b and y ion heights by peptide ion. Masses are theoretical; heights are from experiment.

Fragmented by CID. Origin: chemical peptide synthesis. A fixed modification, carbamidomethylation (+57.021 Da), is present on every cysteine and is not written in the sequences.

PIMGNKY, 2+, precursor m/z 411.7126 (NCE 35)
182.081 20 y1
211.144 34 b2
310.176 2 y2
321.176 3 b6++
342.185 7 b3
399.206 7 b4
424.219 1 y3
481.241 19 y4
513.249 2 b5
612.281 100 y5
641.344 14 b6
725.365 9 y6

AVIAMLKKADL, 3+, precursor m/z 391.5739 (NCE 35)
171.113 8 b2
445.262 8 y8++
501.804 100 y9++
551.339 4 y10++
599.359 2 b6

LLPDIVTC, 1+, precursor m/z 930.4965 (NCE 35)
280.096 2 y2
379.165 5 y3
439.255 6 b4
492.249 5 y4
552.339 16 b5
651.408 54 b6
704.328 100 y6
752.455 22 b7

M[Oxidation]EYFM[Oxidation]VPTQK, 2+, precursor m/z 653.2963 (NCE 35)
275.171 2 y2
277.085 14 b2
376.219 10 y3
440.149 31 b3
473.272 100 y4
515.257 6 y8++
572.340 23 y5
587.217 9 b4
719.376 22 y6
734.252 13 b5
833.321 55 b6
866.444 55 y7
930.374 4 b7
1029.507 40 y8
1031.421 4 b8
1158.550 3 y9
1159.480 9 b9

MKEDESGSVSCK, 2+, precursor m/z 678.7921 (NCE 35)
260.143 15 b2
307.143 11 y2
389.185 22 b3
394.175 44 y3
484.703 11 y9++
493.244 15 y4
504.212 26 b4
580.276 11 y5
605.739 7 b11++
613.272 41 y11++
633.255 30 b5
637.297 26 y6
720.287 7 b6
724.329 44 y7
853.372 44 y8
864.340 7 b8
963.409 33 b9
968.399 33 y9
1050.441 11 b10
1097.442 100 y10
1210.471 4 b11
1225.536 4 y11

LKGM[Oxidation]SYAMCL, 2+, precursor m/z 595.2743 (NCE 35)
242.186 8 b2
292.133 72 y2
384.191 3 b7++
423.173 25 y3
446.243 21 b4
449.712 5 b8++
494.210 17 y4
529.727 58 b9++
533.275 11 b5
538.732 12 y9++
657.273 12 y5
696.339 32 b6
744.305 9 y6
767.376 38 b7
891.341 3 y7
898.416 100 b8
948.362 20 y8
1058.447 11 b9
1076.457 4 y9

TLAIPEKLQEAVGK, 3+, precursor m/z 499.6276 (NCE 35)
187.624 15 y4++
215.139 12 b2
286.176 9 b3
399.260 12 b4
549.811 39 y10++
606.353 7 y11++
641.872 100 y12++